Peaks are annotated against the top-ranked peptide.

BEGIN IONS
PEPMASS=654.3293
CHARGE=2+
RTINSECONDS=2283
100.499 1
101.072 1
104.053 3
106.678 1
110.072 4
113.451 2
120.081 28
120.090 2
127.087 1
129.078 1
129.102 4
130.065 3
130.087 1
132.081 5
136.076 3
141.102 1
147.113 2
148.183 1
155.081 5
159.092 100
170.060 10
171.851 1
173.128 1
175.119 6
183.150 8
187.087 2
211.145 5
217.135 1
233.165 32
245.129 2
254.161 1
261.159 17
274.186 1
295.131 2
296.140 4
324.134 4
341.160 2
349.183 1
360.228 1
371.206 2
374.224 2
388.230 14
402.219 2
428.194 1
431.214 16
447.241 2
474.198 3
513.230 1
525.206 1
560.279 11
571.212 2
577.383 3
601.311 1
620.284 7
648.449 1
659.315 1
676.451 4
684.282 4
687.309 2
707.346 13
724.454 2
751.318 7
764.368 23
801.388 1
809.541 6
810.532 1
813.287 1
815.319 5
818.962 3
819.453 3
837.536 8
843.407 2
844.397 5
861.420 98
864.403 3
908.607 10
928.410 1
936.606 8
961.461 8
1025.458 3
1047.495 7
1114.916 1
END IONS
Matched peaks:
mz,ion
120.081,imm. F
127.087,internal PG-CO
155.081,internal PG
159.092,imm. W
175.119,y(1)
233.165,a(2)
261.159,b(2)
274.186,y(2)
341.160,internal WPG
371.206,y(3)-NH3
388.230,y(3)
431.214,y(8) 2+
447.241,b(3)
474.198,internal PGFGD
560.279,y(5)
601.311,b(5)
707.346,y(6)
764.368,y(7)
843.407,y(8)-H2O
844.397,y(8)-NH3
861.420,y(8)
1047.495,y(9)
Assignment: FLWPGFGDNVR
Probability correct: 99%
Formula: C63H86N16O15
Calculated monoisotopic mass: 1306.6459 Da
Mass error: -1.4 ppm
Protein: phosphoenolpyruvate carboxykinase (GTP) (M513_02015, A0A085MIT4)
Position in protein: 558-568
Protein's organism: Trichuris suis
Precursor neutral mass: 1306.644 Da
Order taken from the database: F1-L2, G7-D8

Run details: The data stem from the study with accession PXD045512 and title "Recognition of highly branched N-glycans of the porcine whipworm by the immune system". Sample organism: Trichuris suis. Cleaved with trypsin. Instrument | Q Exactive.